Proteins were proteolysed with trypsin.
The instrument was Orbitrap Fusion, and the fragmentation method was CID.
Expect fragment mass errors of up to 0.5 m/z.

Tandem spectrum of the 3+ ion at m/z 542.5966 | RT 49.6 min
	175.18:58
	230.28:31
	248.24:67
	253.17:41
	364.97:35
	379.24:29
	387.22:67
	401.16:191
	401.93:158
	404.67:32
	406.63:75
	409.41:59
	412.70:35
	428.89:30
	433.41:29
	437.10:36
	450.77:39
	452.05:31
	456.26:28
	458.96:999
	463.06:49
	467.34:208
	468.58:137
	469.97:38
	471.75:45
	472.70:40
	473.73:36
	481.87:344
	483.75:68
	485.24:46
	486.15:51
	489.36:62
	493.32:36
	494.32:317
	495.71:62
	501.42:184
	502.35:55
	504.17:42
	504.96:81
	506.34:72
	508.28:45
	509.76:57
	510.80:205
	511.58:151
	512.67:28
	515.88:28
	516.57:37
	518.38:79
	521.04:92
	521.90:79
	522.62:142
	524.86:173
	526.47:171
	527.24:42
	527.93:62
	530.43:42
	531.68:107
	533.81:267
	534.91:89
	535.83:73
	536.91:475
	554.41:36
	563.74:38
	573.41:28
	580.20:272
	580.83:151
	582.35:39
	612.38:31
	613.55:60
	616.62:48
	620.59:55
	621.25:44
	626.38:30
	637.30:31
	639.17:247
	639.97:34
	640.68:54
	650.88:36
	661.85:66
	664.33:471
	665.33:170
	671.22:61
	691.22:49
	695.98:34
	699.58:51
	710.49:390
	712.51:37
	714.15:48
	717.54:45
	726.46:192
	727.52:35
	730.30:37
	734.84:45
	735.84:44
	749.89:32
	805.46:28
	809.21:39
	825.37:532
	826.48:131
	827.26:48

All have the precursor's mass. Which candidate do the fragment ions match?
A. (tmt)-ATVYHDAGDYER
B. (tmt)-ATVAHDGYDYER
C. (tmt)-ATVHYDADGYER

A fits best. In terms of matched b and y ions, the counts are 19 for A, 13 for B and 15 for C.

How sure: 99%
Fragment ions:
ion	m/z
y(1)	175.18
y(3)	467.34
y(4)	582.35
y(5)	639.17
y(6)	710.49
y(7)	825.37
y(8)²⁺	481.87
b(3)	501.42
b(4)	664.33
b(5)²⁺	401.16
b(6)²⁺	458.96
b(7)²⁺	494.32
b(8)²⁺	522.62
b(9)²⁺	580.20
b(11)²⁺	726.46
precursor-H2O³⁺	536.91
b(3) iso1	502.35
b(4) iso1	665.33
y(7) iso1	826.48